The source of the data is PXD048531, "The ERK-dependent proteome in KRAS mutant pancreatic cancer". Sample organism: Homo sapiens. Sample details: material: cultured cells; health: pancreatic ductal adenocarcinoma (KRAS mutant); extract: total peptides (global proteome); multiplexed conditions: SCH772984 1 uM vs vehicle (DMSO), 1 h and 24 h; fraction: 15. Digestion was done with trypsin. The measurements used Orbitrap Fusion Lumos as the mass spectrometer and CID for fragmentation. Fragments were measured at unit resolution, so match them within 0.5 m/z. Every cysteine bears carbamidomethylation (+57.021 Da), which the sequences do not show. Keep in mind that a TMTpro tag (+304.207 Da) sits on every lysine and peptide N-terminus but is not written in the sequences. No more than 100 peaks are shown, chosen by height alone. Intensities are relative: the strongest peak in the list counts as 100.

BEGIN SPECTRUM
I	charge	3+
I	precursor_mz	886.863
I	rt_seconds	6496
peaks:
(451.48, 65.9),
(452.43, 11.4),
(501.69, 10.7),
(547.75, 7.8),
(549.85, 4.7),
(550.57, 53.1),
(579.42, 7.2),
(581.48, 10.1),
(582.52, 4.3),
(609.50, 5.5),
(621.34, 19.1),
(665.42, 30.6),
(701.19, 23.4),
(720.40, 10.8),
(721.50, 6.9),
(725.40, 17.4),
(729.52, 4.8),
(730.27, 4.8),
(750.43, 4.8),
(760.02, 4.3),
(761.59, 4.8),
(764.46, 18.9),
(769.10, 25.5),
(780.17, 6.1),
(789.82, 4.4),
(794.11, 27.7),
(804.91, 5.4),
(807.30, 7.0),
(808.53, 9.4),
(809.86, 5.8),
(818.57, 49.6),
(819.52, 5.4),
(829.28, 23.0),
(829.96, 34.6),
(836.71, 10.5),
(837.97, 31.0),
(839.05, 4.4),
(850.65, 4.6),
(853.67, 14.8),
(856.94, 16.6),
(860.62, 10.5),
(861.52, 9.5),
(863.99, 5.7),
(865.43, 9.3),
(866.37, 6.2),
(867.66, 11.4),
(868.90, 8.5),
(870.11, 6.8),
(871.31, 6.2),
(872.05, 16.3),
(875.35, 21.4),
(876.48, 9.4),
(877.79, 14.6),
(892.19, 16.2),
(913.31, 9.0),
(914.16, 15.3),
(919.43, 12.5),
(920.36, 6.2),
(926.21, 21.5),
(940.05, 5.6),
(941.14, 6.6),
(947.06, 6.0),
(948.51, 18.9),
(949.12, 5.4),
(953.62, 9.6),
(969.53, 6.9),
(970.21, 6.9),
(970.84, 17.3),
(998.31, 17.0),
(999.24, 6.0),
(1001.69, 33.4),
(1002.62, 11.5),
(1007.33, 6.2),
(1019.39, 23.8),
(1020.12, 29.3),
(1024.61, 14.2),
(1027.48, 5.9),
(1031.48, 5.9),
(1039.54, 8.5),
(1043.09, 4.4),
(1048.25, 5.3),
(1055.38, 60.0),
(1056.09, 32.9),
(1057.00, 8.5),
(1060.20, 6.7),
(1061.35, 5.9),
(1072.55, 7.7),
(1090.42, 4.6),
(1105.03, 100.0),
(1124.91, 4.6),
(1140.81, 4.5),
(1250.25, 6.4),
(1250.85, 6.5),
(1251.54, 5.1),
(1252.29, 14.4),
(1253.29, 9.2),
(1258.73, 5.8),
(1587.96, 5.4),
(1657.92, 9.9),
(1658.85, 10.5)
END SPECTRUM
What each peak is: 451.48 = y1 +K | 550.57 = y2 +V | 1001.69 = y7 | 501.69 = y7²⁺ | 1258.73 = y10 +GEA | 665.42 = y11²⁺ +A | 1039.54 = y18²⁺ | 581.48 = b2 +LY | 701.19 = b10²⁺ | 729.52 = b11²⁺ +G | 794.11 = b12²⁺ +E | 1657.92 = b13 +A | 829.96 = b13²⁺ | 970.21 = b16²⁺ +PAL | 1055.38 = b18²⁺ +VA | 1105.03 = b19²⁺ +V | 720.40 = y4 or b11-H2O²⁺ | 452.43 = y1+i | 582.52 = b2+i | 1002.62 = y7+i | 1658.85 = b13+i
Leading candidate: LYPQLPAEIAGEAPALVAVK
Match probability: 0.99
Molecular formula: C112[13C]14H206N24[15N]4O33 | Calculated mass: 2657.5653 Da | Matched intensity: 38% | Bonds covered: 9 of 19 | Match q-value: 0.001 | Protein: Ectopic P granules protein 5 homolog (EPG5, Q9HCE0) | Residues: 215-234 | Precursor neutral mass: 2657.567 Da